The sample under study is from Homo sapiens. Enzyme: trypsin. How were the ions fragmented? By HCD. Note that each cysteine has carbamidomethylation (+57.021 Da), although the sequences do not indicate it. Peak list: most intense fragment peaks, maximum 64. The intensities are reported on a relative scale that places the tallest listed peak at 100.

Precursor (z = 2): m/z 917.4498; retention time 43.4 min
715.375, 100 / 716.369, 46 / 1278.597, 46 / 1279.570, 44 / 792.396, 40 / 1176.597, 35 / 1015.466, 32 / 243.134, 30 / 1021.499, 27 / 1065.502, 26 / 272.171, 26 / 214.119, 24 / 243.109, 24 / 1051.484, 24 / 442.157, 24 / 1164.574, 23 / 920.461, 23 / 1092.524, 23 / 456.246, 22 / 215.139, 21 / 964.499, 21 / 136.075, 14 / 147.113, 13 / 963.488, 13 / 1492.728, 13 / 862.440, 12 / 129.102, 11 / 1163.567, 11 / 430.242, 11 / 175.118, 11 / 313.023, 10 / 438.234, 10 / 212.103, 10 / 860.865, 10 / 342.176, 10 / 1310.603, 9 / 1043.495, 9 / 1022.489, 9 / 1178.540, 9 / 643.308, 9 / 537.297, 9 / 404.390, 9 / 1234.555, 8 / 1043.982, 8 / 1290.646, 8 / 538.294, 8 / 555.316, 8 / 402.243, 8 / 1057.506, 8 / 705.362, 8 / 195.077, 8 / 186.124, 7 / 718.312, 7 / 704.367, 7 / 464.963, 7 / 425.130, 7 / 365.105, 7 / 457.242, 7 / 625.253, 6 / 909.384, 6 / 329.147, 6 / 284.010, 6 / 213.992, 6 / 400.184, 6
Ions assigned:
  147.113 y1
  715.375 y7
  862.440 y8
  963.488 y9
  1092.524 y10
  1163.567 y11
  1278.597 y12
  243.134 b2
  456.246 b4
  555.316 b5
  129.102 y1-H2O
  438.234 b4-H2O
  537.297 b5-H2O
  215.139 a2
  329.147 internal NVD
  400.184 internal NVDA
  964.499 y9+i
  1164.574 y11+i
Interpretation: ELVNVDAETFPGTQGQK with an M+1 precursor
How sure: strong
Other possibilities: n/a
Formula: C79H125N21O29; Calculated mass: 1831.8952 Da; Matched intensity: 36%; Bond coverage: 9 of 16; Precursor neutral mass: 1832.885 Da (M+1 peak)